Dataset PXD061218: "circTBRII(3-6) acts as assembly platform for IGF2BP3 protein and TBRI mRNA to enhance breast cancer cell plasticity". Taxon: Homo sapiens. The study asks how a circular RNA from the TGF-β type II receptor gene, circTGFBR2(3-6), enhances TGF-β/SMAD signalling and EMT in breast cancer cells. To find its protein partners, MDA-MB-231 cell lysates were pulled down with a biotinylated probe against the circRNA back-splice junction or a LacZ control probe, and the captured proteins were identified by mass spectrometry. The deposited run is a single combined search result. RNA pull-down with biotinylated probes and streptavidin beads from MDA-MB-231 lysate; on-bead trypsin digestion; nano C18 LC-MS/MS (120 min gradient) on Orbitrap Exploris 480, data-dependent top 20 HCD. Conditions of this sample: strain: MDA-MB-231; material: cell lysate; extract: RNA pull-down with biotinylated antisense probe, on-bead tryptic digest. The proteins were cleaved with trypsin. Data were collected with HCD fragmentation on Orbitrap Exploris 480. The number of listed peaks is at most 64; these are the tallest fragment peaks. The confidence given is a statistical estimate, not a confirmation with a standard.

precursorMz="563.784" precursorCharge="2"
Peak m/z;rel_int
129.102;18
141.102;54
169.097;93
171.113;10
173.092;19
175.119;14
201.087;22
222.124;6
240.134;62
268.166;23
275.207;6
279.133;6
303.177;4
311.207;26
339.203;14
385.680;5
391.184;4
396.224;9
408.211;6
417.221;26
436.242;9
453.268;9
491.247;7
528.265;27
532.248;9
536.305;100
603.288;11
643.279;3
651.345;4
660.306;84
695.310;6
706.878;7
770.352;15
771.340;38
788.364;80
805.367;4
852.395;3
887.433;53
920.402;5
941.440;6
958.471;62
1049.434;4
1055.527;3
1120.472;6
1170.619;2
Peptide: APAVQGADNQR - 0.99
Modifications: none
Theoretical neutral mass: 1125.5527 Da
Matched intensity: 75%
Bonds covered: 10 of 10
Protein match: Coiled-coil domain-containing protein 8 (CCDC8, Q9H0W5)
Position in protein: 419-429
Taxon: Homo sapiens
Residues the ladder does not order: none
Assignments: 141.10: a2; 169.10: b2; 171.11: internal-AV; 175.12: y1; 222.12: b3-H2O; 240.13: b3; 268.17: internal-PAV; 303.18: y2; 311.21: a4; 339.20: b4; 385.68: y7-H2O++; 396.22: internal-PAVQ; 417.22: y3; 528.27: y10++; 532.25: y4; 603.29: y5; 643.28: y6-NH3; 660.31: y6; 770.35: y7-H2O; 771.34: y7-NH3; 788.36: y7; 887.43: y8; 941.44: y9-NH3; 958.47: y9; 1055.53: y10